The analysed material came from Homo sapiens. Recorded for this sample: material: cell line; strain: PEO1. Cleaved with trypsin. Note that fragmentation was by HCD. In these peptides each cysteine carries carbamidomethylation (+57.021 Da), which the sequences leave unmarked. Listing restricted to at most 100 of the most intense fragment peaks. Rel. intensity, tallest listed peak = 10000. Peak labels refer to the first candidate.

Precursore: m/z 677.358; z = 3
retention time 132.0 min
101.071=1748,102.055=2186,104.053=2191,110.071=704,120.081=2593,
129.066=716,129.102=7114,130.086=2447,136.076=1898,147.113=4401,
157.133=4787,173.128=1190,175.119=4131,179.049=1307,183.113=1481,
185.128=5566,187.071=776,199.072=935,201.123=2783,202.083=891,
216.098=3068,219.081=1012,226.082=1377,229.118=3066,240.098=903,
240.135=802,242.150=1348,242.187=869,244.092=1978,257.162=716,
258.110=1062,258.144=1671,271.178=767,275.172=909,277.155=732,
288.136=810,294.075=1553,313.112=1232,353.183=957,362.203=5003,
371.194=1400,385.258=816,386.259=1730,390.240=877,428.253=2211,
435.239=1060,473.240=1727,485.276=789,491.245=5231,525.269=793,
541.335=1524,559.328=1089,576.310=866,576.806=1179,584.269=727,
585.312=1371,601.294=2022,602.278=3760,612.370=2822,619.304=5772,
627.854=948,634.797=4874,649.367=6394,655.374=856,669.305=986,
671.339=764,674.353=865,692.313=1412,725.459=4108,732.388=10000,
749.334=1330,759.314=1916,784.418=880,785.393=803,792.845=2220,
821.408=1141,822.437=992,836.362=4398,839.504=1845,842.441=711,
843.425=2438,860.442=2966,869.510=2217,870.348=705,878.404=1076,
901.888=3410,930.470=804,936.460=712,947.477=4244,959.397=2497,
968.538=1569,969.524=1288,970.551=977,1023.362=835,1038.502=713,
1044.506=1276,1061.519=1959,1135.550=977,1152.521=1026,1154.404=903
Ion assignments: 147.113 = y1 | 275.172 = y2 | 362.203 = y3 | 491.245 = y4 | 619.304 = y5 | 732.388 = y6 | 860.442 = y7 | 947.477 = y8 | 1061.519 = y9 | 185.128 = b2 | 541.335 = b5 | 612.370 = b6 | 725.459 = b7 | 839.504 = b8 | 968.538 = b9 | 585.312 = b11 2+ | 129.102 = y1-H2O | 130.086 = y1-NH3 | 257.162 = y2-H2O | 258.144 = y2-NH3 | 473.240 = y4-H2O | 601.294 = y5-H2O | 602.278 = y5-NH3 | 842.441 = y7-H2O | 843.425 = y7-NH3 | 576.310 = b11-H2O 2+ | 157.133 = a2 | 187.071 = internal DA | 202.083 = internal NS | 216.098 = internal SQ | 226.082 = internal NE-H2O | 240.098 = internal QE-H2O | 242.150 = internal QL | 242.187 = internal IK | 244.092 = internal NE | 258.110 = internal QE | 353.183 = internal LQE-H2O | 371.194 = internal LQE | 428.253 = internal AIKD | 101.071 = imm(Q) | 102.055 = imm(E) | 576.806 = b11-H2O 2+ 13C
Sequence: IAIKDALNENSQLQESQK picked at isotope +1
Reliability: fairly high
Modified residues: none | Chemical formula: C85H145N25O32 | Calculated monoisotopic mass: 2028.0487 Da | Share of listed intensity explained: 55% | Bonds covered: 14 of 17 | Source protein: Melanoma inhibitory activity protein 2 (MIA2, Q96PC5) | Precursor neutral mass: 2029.052 Da (M+1 peak)